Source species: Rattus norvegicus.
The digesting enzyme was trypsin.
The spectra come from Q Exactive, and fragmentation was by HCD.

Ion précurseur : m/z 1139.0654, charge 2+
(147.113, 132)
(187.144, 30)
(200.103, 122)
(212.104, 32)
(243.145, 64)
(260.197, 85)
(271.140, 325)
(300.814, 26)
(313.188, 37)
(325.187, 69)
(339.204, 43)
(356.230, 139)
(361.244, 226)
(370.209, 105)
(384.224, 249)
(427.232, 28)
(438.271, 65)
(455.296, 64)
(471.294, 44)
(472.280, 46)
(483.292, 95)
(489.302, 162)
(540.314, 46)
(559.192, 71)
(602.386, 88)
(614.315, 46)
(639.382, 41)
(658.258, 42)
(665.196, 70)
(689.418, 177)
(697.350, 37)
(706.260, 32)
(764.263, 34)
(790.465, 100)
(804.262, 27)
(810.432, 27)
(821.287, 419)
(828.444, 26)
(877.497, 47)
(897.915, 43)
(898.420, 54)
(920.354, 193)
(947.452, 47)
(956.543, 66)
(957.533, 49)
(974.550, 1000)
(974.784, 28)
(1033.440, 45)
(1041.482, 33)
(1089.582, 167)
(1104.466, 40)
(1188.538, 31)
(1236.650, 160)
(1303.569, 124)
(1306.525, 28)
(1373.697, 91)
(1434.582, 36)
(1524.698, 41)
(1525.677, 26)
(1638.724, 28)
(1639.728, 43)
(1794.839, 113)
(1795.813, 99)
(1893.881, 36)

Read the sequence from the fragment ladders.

The 2+ precursor ion, m/z 1139.0654, has neutral mass 2276.116 Da.

y series | from C-terminus | start H2O + H+ (19.018):
y1 147.113: +128.095 = K
y2 260.197: +113.084 = L/I
y3 361.244: +101.047 = T
y4 489.302: +128.058 = Q
y5 602.386: +113.084 = L/I
y6 689.418: +87.032 = S
y7 790.465: +101.047 = T
y8 877.497: +87.032 = S
y9 974.550: +97.053 = P
y10 1089.582: +115.032 = D
y11 1236.650: +147.068 = F
y12 1373.697: +137.047 = H
y13 1524.698: +151.001 = C(+47.98)
y 1794.839: +270.141 = a gap that could be N + R
Last y ion to whole peptide (MH+): 482.28 = residues left unassigned

The b ions, taken from the N-terminus, build up from a proton (1.007):
b 200.103: +199.096 = a gap that could be A + Q
b 271.140: +71.037 = A
b 384.224: +113.084 = L/I
b 483.292: +99.068 = V
b 540.314: +57.022 = G
b 639.382: +99.068 = V
b 1041.482: +402.100 = residues left unassigned
b 1188.538: +147.056 = F
b 1303.569: +115.031 = D

From b 639.382, y 1524.698 and the neutral mass: 114.05 = N

Reading, N- to C-terminus: [199.096]ALVGVNC(triox)HFDPSTSLQTLK (unresolved stretches are given as masses). L = Leu or Ile.

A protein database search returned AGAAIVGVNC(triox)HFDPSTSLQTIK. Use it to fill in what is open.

199.096: AGA, 199.096 by calculation
Its calculated mass is 2276.111 Da, and the precursor gives 2276.116.

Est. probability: 90%
Ion assignments:
147.113 y1
200.103 b3
243.145 a4
260.197 y2
271.140 b4
313.188 int GAAI
356.230 a5
361.244 y3
370.209 int VGVN
384.224 b5
455.296 a6
471.294 y4-18
472.280 y4-17
483.292 b6
489.302 y4
540.314 b7
602.386 y5
614.315 int PSTSLQ
639.382 b8
689.418 y6
790.465 y7
877.497 y8
897.915 y16^2+
898.420 y16^2+ isotope
947.452 y17^2+
956.543 y9-18
974.550 y9
1041.482 b11
1089.582 y10
1188.538 b12
1236.650 y11
1303.569 b13
1373.697 y12
1524.698 y13
1794.839 y16